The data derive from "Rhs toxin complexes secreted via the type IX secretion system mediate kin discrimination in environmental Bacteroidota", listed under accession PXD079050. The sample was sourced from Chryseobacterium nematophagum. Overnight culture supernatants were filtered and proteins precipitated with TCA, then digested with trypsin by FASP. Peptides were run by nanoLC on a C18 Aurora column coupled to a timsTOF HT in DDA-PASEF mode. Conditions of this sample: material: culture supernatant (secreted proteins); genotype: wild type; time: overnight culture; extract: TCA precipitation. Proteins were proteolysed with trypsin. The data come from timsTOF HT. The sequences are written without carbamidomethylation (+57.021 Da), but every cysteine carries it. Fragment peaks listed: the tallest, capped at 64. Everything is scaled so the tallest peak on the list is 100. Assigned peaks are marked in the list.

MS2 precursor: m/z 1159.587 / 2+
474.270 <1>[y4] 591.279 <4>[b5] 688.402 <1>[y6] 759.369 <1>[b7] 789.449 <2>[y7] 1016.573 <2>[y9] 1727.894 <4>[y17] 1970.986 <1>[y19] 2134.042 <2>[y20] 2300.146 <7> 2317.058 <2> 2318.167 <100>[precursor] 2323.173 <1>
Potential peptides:
1. IAYNEPATNGDGVNLTTIQ(+0.98)GIR (85%)
Modifications: deamidation on Q19 | Share of listed intensity explained: 92% | Cleavages seen: 8 of 21 | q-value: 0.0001 | Source protein: T9SS C-terminal target domain-containing protein (D1632_04700, A0A3M7LCL1) | Neutral mass: 2317.159 Da